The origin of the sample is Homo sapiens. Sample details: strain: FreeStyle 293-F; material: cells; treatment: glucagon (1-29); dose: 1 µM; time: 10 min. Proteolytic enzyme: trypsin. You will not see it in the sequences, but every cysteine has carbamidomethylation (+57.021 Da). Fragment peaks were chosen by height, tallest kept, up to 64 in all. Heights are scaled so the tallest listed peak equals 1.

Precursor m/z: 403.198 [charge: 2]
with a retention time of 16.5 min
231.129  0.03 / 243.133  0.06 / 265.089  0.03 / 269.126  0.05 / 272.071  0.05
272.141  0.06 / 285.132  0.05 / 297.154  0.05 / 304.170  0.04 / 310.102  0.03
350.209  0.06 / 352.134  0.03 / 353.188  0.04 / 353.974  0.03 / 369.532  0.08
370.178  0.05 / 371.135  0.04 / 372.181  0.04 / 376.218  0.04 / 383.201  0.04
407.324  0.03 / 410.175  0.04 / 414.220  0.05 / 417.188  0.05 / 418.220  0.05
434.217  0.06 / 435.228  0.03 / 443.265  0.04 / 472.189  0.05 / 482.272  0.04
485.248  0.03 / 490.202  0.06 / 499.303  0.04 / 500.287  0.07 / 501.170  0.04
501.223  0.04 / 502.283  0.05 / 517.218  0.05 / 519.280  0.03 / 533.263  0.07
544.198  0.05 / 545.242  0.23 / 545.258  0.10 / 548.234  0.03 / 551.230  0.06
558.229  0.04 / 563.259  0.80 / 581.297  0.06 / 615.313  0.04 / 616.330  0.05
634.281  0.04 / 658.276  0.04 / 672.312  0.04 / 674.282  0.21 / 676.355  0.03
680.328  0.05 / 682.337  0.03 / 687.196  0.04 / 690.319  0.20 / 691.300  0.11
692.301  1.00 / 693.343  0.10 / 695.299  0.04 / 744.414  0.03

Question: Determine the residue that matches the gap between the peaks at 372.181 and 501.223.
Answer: A difference of 129.042 is observed; it matches glutamate (E), residue mass 129.043.

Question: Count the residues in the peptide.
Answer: 7 residues long.

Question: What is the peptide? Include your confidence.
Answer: {"LEEETGK": "very likely"}

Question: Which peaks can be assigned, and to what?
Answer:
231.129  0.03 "none" / 243.133  0.06 "b2" / 265.089  0.03 "none" / 269.126  0.05 "none" / 272.071  0.05 "none"
272.141  0.06 "none" / 285.132  0.05 "none" / 297.154  0.05 "none" / 304.170  0.04 "none" / 310.102  0.03 "none"
350.209  0.06 "none" / 352.134  0.03 "none" / 353.188  0.04 "none" / 353.974  0.03 "none" / 369.532  0.08 "none"
370.178  0.05 "none" / 371.135  0.04 "none" / 372.181  0.04 "b3" / 376.218  0.04 "none" / 383.201  0.04 "none"
407.324  0.03 "none" / 410.175  0.04 "none" / 414.220  0.05 "none" / 417.188  0.05 "y4-NH3" / 418.220  0.05 "none"
434.217  0.06 "y4" / 435.228  0.03 "none" / 443.265  0.04 "none" / 472.189  0.05 "none" / 482.272  0.04 "none"
485.248  0.03 "none" / 490.202  0.06 "none" / 499.303  0.04 "none" / 500.287  0.07 "none" / 501.170  0.04 "none"
501.223  0.04 "b4" / 502.283  0.05 "none" / 517.218  0.05 "none" / 519.280  0.03 "none" / 533.263  0.07 "none"
544.198  0.05 "none" / 545.242  0.23 "none" / 545.258  0.10 "y5-H2O" / 548.234  0.03 "none" / 551.230  0.06 "none"
558.229  0.04 "none" / 563.259  0.80 "y5" / 581.297  0.06 "none" / 615.313  0.04 "none" / 616.330  0.05 "none"
634.281  0.04 "none" / 658.276  0.04 "none" / 672.312  0.04 "none" / 674.282  0.21 "y6-H2O" / 676.355  0.03 "none"
680.328  0.05 "none" / 682.337  0.03 "none" / 687.196  0.04 "none" / 690.319  0.20 "none" / 691.300  0.11 "none"
692.301  1.00 "y6" / 693.343  0.10 "none" / 695.299  0.04 "none" / 744.414  0.03 "none"

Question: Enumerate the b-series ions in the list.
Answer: b2, b3 and b4.